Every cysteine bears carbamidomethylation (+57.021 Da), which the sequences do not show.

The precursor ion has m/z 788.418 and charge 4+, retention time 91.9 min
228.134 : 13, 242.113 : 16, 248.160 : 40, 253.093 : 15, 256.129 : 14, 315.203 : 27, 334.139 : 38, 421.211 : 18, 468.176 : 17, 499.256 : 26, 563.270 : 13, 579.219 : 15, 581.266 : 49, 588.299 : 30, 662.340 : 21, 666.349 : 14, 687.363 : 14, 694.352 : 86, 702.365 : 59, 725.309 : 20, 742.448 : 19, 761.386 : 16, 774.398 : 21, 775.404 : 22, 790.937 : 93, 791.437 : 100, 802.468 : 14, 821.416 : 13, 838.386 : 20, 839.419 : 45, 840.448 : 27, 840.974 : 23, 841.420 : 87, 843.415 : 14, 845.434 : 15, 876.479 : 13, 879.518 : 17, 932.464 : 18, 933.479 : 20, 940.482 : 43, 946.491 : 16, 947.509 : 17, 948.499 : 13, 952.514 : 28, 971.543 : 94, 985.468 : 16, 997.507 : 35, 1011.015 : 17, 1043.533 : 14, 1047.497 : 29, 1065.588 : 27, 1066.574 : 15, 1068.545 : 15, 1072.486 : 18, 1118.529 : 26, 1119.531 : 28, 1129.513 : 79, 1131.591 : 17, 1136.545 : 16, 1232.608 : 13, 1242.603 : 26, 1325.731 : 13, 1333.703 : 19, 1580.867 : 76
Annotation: 248.160 is y2 +TK | 702.365 is y6 | 839.419 is y7 +H | 952.514 is y8 +L | 1065.588 is y9 +L | 1325.731 is y11 +FL | 1580.867 is y14 +PSA | 790.937 is y14^2 | 253.093 is b2 +DH | 468.176 is b4 +SQ | 581.266 is b5 +L | 694.352 is b6 +I | 841.420 is b7 +F | 421.211 is b7^2 | 940.482 is b8 +V | 997.507 is b9 +G | 499.256 is b9^2 | 1068.545 is b10 +A | 1043.533 is b21^2 | 821.416 is y7-18 | 1333.703 is y26-17^2 | 228.134 is VGA internal | 256.129 is PSA internal | 791.437 is y14^2 iso1
Match: DHSQLIFVGAGSSTAVPSAFLLLHPELDTK
Probability: 99%
Not ruled out: none
Molecular formula: C143H224N36O44
Matched intensity: 51%
Bonds covered: 15 of 29
Protein match: Metallo-beta-lactamase domain-containing protein (Esi_0058_0122, D7G4W1)
Position in protein: 101-130
Protein's organism: Ectocarpus siliculosus
Likely interfering peptide: MEKPLYALLALADSASVGTDPAK/3 at m/z 787.75, with 315.203 is y3 | 588.299 is y6 | 687.363 is y7 | 774.398 is y8 | 845.434 is y9 | 932.464 is y10 | 1047.497 is y11 | 1118.529 is y12

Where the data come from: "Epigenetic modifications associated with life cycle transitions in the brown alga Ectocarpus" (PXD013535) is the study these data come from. The sample under study is from Ectocarpus siliculosus. Conditions of this sample: strain: Ec32; material: histones from isolated nuclei; extract: acid-extracted histones, SDS-PAGE gel band, protease digest. Enzyme: trypsin. Fragmentation by HCD; spectra measured on Q Exactive HF-X.